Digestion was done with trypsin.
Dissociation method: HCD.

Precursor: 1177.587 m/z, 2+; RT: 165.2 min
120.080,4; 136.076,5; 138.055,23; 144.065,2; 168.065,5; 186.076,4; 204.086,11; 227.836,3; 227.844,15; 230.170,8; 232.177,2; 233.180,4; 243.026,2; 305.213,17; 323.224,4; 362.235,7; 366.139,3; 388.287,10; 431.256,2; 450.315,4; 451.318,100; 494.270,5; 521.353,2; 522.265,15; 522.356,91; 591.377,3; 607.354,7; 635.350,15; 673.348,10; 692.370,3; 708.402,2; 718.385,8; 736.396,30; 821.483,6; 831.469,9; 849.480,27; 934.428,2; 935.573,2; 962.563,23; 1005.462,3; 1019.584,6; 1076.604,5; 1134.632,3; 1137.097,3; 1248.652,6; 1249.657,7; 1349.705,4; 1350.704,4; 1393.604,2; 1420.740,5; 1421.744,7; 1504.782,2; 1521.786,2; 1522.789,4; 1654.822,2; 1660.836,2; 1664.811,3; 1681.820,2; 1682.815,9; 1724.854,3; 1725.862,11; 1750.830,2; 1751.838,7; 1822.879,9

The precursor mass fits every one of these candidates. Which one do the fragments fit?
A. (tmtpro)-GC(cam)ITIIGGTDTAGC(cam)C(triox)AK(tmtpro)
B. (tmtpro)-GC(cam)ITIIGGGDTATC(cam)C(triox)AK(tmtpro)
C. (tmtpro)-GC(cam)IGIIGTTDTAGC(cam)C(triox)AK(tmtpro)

Answer: B
Matched fragment ions of the b and y series: 13 for A, 18 for B and 10 for C.

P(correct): 0.90
Assignments: y1 = 451.318; y2 = 522.356; b4 = 736.396; b5 = 849.480; b6 = 962.563; intact tag = 305.213; b3 = 635.350; b2 = 522.265; y3 = 673.348; b5-H2O = 831.469; b4-H2O = 718.385; a3 = 607.354; b10+i = 1249.657; b12+i = 1421.744; b1 = 362.235; b7 = 1019.584; b10 = 1248.652; a5 = 821.483; a2 = 494.270; b12 = 1420.740; b8 = 1076.604; b11+i = 1350.704; b11 = 1349.705; b13+i = 1522.789; y6 = 1005.462; y5 = 934.428; a4 = 708.402; b13 = 1521.786; b14 = 1681.820